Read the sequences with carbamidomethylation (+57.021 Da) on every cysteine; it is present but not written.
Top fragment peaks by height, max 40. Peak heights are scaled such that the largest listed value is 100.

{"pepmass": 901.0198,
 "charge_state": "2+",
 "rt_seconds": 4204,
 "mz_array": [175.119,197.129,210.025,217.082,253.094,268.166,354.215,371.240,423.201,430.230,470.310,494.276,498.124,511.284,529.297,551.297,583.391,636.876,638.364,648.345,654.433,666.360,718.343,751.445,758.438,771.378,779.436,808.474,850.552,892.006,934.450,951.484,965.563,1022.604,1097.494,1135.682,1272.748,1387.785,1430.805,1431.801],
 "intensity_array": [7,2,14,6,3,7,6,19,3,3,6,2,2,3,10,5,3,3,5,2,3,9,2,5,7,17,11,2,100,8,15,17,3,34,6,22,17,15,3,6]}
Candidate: VSVKDHLGDPVALVPVR (0.99)
Calculated mass: 1800.0258 Da | Matched intensity: 85% | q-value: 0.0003 | Species: Salmo salar
Peak identities:
- 175.119: y1
- 197.129: internal-PV
- 253.094: internal-DH
- 268.166: b3-H2O
- 354.215: y3-NH3
- 371.240: y3
- 423.201: internal-DHLG
- 430.230: internal-SVKD
- 470.310: y4
- 494.276: internal-KDHL
- 511.284: b5-H2O
- 529.297: b5
- 583.391: y5
- 636.876: y12++
- 638.364: a6
- 648.345: b6-H2O
- 654.433: y6
- 666.360: b6
- 751.445: a7
- 758.438: y14++
- 779.436: b7
- 850.552: y8
- 892.006: prec-H2O++
- 934.450: b9-NH3
- 951.484: b9
- 965.563: y9
- 1022.604: y10
- 1135.682: y11
- 1272.748: y12
- 1387.785: y13
- 1430.805: b14

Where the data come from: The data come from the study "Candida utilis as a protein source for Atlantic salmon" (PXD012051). Derived from Salmo salar. The sample: material: blood plasma. The peptides come from proteins digested with trypsin. The instrument was Q Exactive.